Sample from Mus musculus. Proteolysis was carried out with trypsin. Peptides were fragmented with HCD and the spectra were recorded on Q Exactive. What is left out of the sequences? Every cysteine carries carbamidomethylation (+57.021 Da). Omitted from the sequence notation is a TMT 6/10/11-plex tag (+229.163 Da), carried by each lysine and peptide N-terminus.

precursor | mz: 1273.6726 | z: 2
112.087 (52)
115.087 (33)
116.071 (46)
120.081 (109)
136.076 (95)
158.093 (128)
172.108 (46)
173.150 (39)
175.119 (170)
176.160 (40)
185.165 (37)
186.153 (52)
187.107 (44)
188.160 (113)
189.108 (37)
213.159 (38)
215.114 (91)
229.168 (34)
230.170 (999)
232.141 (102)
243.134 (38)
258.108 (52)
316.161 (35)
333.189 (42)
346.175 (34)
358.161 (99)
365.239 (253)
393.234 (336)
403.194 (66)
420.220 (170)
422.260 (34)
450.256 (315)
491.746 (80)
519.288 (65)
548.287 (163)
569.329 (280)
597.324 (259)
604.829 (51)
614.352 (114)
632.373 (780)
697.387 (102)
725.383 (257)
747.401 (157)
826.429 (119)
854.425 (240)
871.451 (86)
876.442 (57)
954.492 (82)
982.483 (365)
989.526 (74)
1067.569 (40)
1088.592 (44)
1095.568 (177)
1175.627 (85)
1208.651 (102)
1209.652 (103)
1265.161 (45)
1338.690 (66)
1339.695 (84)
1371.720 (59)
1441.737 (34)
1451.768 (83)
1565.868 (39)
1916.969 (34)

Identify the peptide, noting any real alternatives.
YGFQEQLLYSVLEDLVSTGR [near certain]

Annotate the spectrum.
[(230.17, "intact tag"), (632.37, "y6"), (982.48, "b6"), (393.23, "b1"), (450.26, "b2"), (569.33, "a3"), (597.32, "b3"), (725.38, "b4"), (365.24, "a1"), (854.43, "b5"), (1095.57, "b7"), (175.12, "y1"), (420.22, "y4"), (747.40, "y7"), (158.09, "y1-NH3"), (826.43, "a5"), (120.08, "immonium F"), (1209.65, "b8 isotope"), (697.39, "a4"), (1208.65, "b8"), (232.14, "y2"), (358.16, "internal LED"), (136.08, "immonium Y"), (215.11, "y2-NH3"), (1175.63, "y11"), (1339.70, "y12 isotope"), (1451.77, "y13"), (954.49, "a6"), (989.53, "y9"), (403.19, "y4-NH3"), (1338.69, "y12"), (519.29, "y5"), (1371.72, "b9"), (876.44, "y8"), (258.11, "internal QE"), (112.09, "immonium R-NH3"), (1265.16, "p-NH3++"), (1088.59, "y10"), (187.11, "internal SV"), (333.19, "y3"), (1067.57, "a7"), (243.13, "internal LE"), (213.16, "internal VL"), (185.17, "internal VL-CO"), (316.16, "y3-NH3"), (422.26, "a2")]

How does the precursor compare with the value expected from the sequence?
m/z (calc) = 1273.6706; error = +1.5 ppm.

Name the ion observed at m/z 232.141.
What appears at m/z 232.141 is y2, namely the last 2 residues (GR), charge 1+.

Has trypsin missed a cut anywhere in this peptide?
It has none.